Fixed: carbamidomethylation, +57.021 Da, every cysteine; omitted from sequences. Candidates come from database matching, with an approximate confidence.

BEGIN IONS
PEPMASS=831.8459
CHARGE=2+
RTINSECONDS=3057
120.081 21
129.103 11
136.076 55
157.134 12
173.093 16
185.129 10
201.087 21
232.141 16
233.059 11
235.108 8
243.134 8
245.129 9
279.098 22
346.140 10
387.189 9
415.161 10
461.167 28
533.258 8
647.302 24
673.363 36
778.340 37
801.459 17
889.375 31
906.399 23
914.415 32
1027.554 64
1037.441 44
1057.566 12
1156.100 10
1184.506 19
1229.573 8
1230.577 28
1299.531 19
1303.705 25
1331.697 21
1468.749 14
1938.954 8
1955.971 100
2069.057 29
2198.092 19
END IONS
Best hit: EAYDFMQMNQEEK (very high)
Modifications: none | Precursor mass error: +4.3 ppm | Bond coverage: 8 of 12 | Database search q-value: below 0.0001 | Neutral mass: 1661.677 Da | Order taken from the database: E1-A2, Q10-K13
Annotated peaks: Imm-Y 136.076; y8 1037.441; y6 778.340; y7-NH3 889.375; b4-H2O 461.167; y5 647.302; y7 906.399; internal-YD 279.098; Imm-F 120.081; b2 201.087; y9 1184.506; y10 1299.531; a2 173.093; y1-H2O 129.103; b3-H2O 346.140; y3-H2O 387.189; internal-AY 235.108; y4 533.258

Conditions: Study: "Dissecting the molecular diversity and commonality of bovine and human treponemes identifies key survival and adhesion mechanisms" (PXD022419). The sample was digested using trypsin. The instrument was Q Exactive.